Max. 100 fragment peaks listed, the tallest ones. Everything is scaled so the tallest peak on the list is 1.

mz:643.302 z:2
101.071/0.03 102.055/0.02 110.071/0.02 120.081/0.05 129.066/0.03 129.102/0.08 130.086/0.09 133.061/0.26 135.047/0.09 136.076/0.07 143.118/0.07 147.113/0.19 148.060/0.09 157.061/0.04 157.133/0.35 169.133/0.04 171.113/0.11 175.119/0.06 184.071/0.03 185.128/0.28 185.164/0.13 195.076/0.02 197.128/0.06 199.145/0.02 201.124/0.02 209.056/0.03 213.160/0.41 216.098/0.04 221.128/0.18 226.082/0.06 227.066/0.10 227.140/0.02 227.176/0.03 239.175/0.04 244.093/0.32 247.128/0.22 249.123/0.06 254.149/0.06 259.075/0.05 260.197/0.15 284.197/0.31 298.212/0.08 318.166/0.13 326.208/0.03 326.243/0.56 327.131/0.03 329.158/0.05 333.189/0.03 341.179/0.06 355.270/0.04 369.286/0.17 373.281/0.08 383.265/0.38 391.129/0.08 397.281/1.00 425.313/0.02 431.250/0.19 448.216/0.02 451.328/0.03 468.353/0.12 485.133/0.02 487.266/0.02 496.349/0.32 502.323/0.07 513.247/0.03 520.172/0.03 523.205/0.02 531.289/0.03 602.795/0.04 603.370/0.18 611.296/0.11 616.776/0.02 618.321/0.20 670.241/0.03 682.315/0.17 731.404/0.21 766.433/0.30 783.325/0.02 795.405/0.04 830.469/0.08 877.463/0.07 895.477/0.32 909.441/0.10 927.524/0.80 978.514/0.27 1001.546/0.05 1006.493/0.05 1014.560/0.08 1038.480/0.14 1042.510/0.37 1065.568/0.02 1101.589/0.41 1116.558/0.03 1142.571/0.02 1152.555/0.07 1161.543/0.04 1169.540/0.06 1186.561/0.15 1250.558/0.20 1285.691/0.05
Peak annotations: 101.071 [Imm-Q], 102.055 [Imm-E], 129.102 [y1-H2O], 130.086 [y1-NH3], 136.076 [Imm-Y], 147.113 [y1], 216.098 [a2], 226.082 [b2-H2O], 227.066 [b2-NH3], 244.093 [b2], 260.197 [y2], 327.131 [b3-CH4SO], 355.270 [y3-H2O], 373.281 [y3], 391.129 [b3], 502.323 [y4], 513.247 [y8-NH3(2+)], 520.172 [b4], 523.205 [internal EYTE], 603.370 [y5], 766.433 [y6], 877.463 [y7-H2O], 895.477 [y7], 978.514 [y8-CH4SO], 1042.510 [y8], 1152.555 [y9-H2O]
Potential peptides:
1) DQM(ox)EYTEILK: 0.99
Modified residues: oxidation on M3
Chemical formula: C55H88N12O21S
Theoretical neutral mass: 1284.5908 Da
Intensity explained: 24%

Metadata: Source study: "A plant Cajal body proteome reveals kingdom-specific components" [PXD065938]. Biological source: Nicotiana benthamiana. Digestion: trypsin. The peak lists were processed by MaxQuant, which moves fragments of known charge to their 1+ m/z.